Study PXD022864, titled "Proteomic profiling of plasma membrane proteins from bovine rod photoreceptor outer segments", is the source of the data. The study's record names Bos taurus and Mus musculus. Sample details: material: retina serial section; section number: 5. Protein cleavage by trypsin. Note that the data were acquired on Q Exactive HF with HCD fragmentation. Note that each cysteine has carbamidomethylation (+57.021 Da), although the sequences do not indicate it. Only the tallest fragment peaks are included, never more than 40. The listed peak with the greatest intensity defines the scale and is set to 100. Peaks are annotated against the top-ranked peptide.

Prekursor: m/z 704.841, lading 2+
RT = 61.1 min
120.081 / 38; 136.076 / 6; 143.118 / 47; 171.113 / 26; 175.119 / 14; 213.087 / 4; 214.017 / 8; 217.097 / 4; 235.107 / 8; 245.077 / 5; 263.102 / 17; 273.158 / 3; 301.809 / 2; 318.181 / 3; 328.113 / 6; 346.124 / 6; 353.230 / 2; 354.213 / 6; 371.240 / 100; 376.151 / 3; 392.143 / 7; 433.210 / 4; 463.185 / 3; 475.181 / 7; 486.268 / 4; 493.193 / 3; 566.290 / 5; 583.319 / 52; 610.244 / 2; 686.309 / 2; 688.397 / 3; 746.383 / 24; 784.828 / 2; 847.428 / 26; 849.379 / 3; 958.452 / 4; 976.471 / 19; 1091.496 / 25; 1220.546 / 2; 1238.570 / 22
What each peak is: 120.081 is immonium F, 136.076 is immonium Y, 143.118 is a(2), 171.113 is b(2), 175.119 is y(1), 213.087 is internal PD, 235.107 is internal FD-CO, 245.077 is internal DE, 263.102 is internal FD, 318.181 is b(3), 328.113 is internal DET-H2O, 346.124 is internal DET, 353.230 is y(3)-H2O, 354.213 is y(3)-NH3, 371.240 is y(3), 376.151 is internal YPD, 392.143 is internal FDE, 433.210 is b(4), 486.268 is y(4), 493.193 is internal FDET, 566.290 is y(5)-NH3, 583.319 is y(5), 746.383 is y(6), 847.428 is y(7), 976.471 is y(8), 1091.496 is y(9), 1220.546 is y(10)-H2O, 1238.570 is y(10)
Ranking: {"AVFDETYPDPVR": 0.99}
Formula: C64H93N15O21; Calculated monoisotopic mass: 1407.6670 Da; Explained intensity: 92%; Bonds covered: 9 of 11